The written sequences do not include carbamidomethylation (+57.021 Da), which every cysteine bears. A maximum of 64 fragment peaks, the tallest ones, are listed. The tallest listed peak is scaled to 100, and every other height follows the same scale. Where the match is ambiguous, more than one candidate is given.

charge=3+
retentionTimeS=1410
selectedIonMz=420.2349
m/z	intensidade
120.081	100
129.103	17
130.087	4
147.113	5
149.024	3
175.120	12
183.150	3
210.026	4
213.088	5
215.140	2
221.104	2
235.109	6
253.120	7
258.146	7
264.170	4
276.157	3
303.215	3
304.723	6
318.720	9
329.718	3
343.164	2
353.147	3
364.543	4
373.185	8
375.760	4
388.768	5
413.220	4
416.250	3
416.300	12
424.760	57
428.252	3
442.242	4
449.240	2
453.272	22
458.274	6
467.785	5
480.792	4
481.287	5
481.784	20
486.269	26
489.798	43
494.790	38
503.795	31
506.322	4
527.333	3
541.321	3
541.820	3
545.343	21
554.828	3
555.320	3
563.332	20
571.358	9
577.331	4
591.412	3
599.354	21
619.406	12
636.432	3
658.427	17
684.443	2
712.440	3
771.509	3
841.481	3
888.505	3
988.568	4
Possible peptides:
1) RRPLLPDGTFS 99%
Modified residues: none | Theoretical neutral mass: 1257.6830 Da | Precursor error: -0.1 ppm | Intensity explained: 46% | Cleavages seen: 5 of 10 | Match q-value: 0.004 | Protein's organism: Homo sapiens | Peptide ends: one end was not made by the enzyme
Fragment assignments:
  120.081 immonium F
  213.088 internal PD
  235.109 y2-H2O
  253.120 y2
  318.720 b5 2+
  416.250 b7-NH3 2+
  424.760 b7 2+
  453.272 b8 2+
  494.790 b9-H2O 2+
  503.795 b9 2+
  506.322 b4-NH3
  577.331 b10 2+
  619.406 b5-NH3
  636.432 b5
  888.505 b8-NH3
  988.568 b9-H2O

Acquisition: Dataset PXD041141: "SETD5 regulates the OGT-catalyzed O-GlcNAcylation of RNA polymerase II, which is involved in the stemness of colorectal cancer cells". The material is from Homo sapiens. The sample: strain: HEK293T; material: cells, anti-FLAG immunoprecipitate (SETD5 gel band); genotype: Flag-SETD5 and OGT overexpression; treatment: Thiamet-G (OGA inhibitor); extract: anti-FLAG immunoprecipitation, in-gel tryptic digest. Cleavage enzyme: trypsin. MS/MS on Orbitrap Fusion Lumos, fragmentation by HCD.